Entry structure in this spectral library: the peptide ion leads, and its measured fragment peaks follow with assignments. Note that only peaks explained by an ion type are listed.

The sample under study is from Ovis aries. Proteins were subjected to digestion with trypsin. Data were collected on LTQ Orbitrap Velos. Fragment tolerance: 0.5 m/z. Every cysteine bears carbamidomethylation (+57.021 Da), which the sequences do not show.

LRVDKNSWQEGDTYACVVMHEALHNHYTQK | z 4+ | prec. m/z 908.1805
'484.4' '1000' "b4" / '1188.0' '737' "y20^2" / '1051.4' '676' "y17^2" / '927.5' '560' "y7" / '612.4' '503' "b5" / '676.5' '470' "y5"
'813.6' '451' "b7" / '1159.5' '435' "y19^2" / '969.7' '400' "y16^2" / '1111.8' '376' "y9" / '1428.8' '265' "b12" / '999.7' '265' "b8"
'790.5' '254' "y6" / '1509.9' '252' "y25^2" / '270.3' '240' "b2" / '1040.7' '237' "y8" / '376.3' '225' "y3" / '629.0' '223' "b10^2"
'726.5' '205' "b6" / '715.1' '203' "b12^2" / '1377.9' '202' "y11" / '804.7' '180' "y13^2" / '521.4' '161' "y4-H2O"
Certainty: high, 99%

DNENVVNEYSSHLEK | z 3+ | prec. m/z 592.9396
'774.6' '1000' "y13^2" / '710.1' '985' "y12^2" / '554.0' '933' "y9^2" / '603.5' '714' "y10^2" / '653.0' '653' "y11^2" / '700.5' '396' "y6"
'230.1' '287' "b2" / '863.5' '262' "y7" / '342.1' '190' "b3-NH3" / '701.6' '190' "y6 13C" / '456.2' '189' "b4-NH3" / '359.3' '131' "b3"
'212.1' '125' "b2-H2O" / '432.4' '115' "y7^2" / '613.4' '111' "y5" / '992.6' '103' "y8" / '626.5' '90' "b11^2" / '526.3' '86' "y4"
'341.2' '80' "b3-H2O" / '1106.7' '77' "y9" / '864.5' '76' "y7 13C" / '473.3' '75' "b4" / '457.2' '71' "b4-NH3 13C" / '389.4' '70' "y3"
Certainty: high, 99%

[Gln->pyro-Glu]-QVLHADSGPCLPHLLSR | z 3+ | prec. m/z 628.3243
'722.5' '1000' "y6" / '712.2' '327' "y13^2" / '723.6' '267' "y6 13C" / '488.4' '259' "y4" / '791.5' '235' "b8" / '461.3' '181' "b4"
'755.0' '181' "b14^2" / '575.5' '147' "y10^2" / '704.5' '132' "y6-H2O" / '1048.6' '128' "b10" / '698.5' '119' "b13^2" / '375.3' '112' "y3"
'433.4' '108' "a4" / '1161.7' '105' "b11" / '835.7' '102' "y7" / '470.4' '101' "y4-H2O" / '498.4' '94' "y8^2" / '558.5' '79' "y15^3"
Certainty: high, 99%

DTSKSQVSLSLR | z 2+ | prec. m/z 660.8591
'889.6' '1000' "y8" / '575.4' '433' "y5" / '802.5' '392' "y7" / '674.4' '342' "y6" / '890.6' '333' "y8 13C" / '603.4' '249' "y11^2"
'803.6' '132' "y7 13C" / '552.9' '122' "y10^2" / '871.6' '118' "y8-H2O" / '375.2' '108' "y3" / '488.4' '101' "y4" / '576.5' '100' "y5 13C"
'509.4' '81' "y9^2" / '746.5' '76' "b7" / '675.5' '73' "y6 13C" / '519.3' '73' "b5" / '1017.7' '73' "y9" / '414.3' '62' "b4-H2O"
'728.4' '57' "b7-H2O" / '432.2' '45' "b4" / '288.3' '44' "y2" / '501.4' '44' "b5-H2O" / '358.2' '42' "y3-NH3" / '946.6' '41' "b9"
'1104.8' '37' "y10" / '747.5' '35' "b7 13C"
Certainty: high, 99%

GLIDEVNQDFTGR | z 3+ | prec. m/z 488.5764
'595.4' '1000' "y5" / '627.4' '943' "b6" / '333.2' '497' "y3" / '647.4' '323' "y11^2" / '419.2' '311' "y7^2" / '528.3' '291' "b5"
'171.1' '267' "b2" / '143.1' '229' "a2" / '232.1' '215' "y2" / '723.5' '211' "y6" / '399.3' '199' "b4" / '590.8' '167' "y10^2"
'284.3' '141' "b3" / '435.3' '111' "b8^2" / '984.5' '91' "b9" / '214.2' '84' "y2-H2O" / '462.4' '62' "y4-H2O"
Certainty: high, 99%

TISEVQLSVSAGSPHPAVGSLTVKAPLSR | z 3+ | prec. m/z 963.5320
'887.7' '1000' "y18^2" / '1016.4' '952' "y21^2" / '1059.9' '898' "y22^2" / '1180.6' '822' "y24^2" / '1116.4' '660' "y23^2" / '923.4' '408' "y19^2"
'1396.0' '403' "y14" / '1128.8' '302' "y11" / '671.5' '301' "y6" / '1397.1' '279' "y14 13C" / '815.8' '270' "y16^2" / '698.4' '267' "y14^2"
'1230.1' '251' "y25^2" / '543.4' '242' "y5" / '771.6' '214' "b7" / '840.6' '207' "b8-H2O" / '472.3' '192' "y4" / '658.5' '151' "b6"
'770.6' '143' "y7" / '871.6' '119' "y8" / '654.5' '115' "y6-NH3" / '1227.8' '111' "y12" / '984.9' '108' "y9"
Certainty: high, 99%